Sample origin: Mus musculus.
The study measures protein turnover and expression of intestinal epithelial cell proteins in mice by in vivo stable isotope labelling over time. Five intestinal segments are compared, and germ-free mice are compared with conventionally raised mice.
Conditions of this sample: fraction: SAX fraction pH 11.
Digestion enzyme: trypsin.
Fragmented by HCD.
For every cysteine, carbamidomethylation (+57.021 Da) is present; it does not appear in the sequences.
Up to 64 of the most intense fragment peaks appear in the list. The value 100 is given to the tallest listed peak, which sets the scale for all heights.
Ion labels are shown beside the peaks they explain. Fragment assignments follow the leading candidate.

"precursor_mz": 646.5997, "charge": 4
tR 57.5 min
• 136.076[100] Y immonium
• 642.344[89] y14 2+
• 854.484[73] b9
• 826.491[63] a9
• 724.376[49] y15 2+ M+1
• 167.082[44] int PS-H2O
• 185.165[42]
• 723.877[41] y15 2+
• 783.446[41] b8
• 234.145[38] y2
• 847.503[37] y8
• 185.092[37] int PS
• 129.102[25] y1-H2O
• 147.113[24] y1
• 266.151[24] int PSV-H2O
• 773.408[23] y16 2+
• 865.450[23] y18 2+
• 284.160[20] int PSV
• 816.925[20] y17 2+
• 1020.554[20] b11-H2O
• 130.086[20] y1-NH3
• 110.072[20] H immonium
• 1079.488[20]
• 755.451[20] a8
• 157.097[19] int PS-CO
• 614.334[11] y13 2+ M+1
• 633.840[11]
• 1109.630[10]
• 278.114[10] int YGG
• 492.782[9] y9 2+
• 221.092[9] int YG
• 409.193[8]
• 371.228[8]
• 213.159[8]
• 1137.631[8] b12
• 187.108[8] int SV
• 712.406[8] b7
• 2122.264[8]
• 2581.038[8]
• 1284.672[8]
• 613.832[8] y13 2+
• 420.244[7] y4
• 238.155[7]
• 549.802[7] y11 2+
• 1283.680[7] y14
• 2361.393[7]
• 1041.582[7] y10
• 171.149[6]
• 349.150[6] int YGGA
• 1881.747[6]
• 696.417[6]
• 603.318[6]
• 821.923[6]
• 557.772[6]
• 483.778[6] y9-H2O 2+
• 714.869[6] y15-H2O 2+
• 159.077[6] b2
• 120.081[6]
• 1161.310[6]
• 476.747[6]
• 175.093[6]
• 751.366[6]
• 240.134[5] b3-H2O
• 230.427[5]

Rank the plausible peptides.
GTVQRLGAAPSVYGGAGGHGTRISVSK
Confidence in the match: 99%

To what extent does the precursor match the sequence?
The mass error is +0.8 ppm, as the calculated m/z is 646.5992.

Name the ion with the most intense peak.
m/z 136.076 is identified as Y immonium, representing the immonium ion of tyrosine.

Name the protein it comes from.
Keratin, type I cytoskeletal 20 (Krt20, Q9D312), residues 31 to 57.